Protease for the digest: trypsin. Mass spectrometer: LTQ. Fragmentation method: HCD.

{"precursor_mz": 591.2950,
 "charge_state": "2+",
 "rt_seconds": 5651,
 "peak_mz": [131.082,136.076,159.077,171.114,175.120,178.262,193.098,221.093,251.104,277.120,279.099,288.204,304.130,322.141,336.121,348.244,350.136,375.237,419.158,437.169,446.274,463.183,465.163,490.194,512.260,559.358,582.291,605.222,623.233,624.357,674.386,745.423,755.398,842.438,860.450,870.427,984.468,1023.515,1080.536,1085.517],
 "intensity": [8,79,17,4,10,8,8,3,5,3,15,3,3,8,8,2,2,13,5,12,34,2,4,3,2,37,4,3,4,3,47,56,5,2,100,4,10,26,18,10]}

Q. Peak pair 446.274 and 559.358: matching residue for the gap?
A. It works out to 113.084, which fits leucine or isoleucine (L/I) (residue mass 113.084).

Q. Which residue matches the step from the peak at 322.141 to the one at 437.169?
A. Observed 115.028, residue mass 115.027, matched to aspartate (D).

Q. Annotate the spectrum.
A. y1 (175.120), y2 (288.204), y3 (375.237), y4 (446.274), y5 (559.358), y6 (674.386), y7 (745.423), y8 (860.450), y9 (1023.515), y9 2+ (512.260), y10 (1080.536), b2 (159.077), b3 (322.141), b4 (437.169), b6 (623.233), y8-H2O (842.438), b3-H2O (304.130), b4-H2O (419.158), b5-H2O (490.194), b6-H2O (605.222), a2 (131.082), precursor-H2O 2+ (582.291), internal GY-CO (193.098), internal GY (221.093), internal YD-CO (251.104), internal YD (279.099), internal GYD (336.121), internal YDA (350.136), internal YDAD (465.163), immonium Y (136.076)

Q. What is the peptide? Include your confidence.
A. TGYDADIASLR
Assignment confidence: 0.99